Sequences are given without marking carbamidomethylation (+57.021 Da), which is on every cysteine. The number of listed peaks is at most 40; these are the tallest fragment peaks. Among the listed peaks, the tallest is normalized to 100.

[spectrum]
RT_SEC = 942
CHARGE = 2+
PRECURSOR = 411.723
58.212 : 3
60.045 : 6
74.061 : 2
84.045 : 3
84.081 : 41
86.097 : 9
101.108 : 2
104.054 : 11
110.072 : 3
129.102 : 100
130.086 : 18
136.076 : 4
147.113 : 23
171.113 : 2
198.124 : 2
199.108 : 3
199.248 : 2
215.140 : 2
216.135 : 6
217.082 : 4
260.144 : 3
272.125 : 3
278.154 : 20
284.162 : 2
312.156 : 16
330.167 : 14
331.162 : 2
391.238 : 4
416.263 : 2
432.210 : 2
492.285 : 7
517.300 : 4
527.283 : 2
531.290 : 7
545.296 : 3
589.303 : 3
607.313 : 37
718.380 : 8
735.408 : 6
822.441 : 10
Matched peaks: y1 +K 147.113, y2 +M 278.154, y3 +L 391.238, y4 +T 492.285, y5 +D 607.313, y6 +K 735.408, b2 +SK 216.135, b3 +D 331.162, b4 +T 432.210, b5 +L 545.296, y1-H2O 129.102, y1-NH3 130.086, y2-H2O 260.144, y5-H2O 589.303, y6-NH3 718.380, b2-H2O 198.124, b2-NH3 199.108, b5-H2O 527.283, a1 60.045, a5 517.300, parent 822.441, int(TL) 215.140, int(DT) 217.082, int(DTL-H2O) 312.156, int(DTL) 330.167, imm(T) 74.061, imm(K-NH3) 84.081, imm(L/I) 86.097, imm(K) 101.108, imm(M) 104.054
Peptide call: SKDTLMK
Confidence: very high
Competing matches: nothing close
Calculated mass: 821.4317 Da | Intensity explained: 92% | Cleavages seen: 6 of 6 | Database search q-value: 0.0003 | Order not fixed by the main ion series: none

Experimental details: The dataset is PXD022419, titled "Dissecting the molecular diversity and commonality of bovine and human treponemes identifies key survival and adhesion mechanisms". The proteins had been digested by trypsin. Instrument | Q Exactive.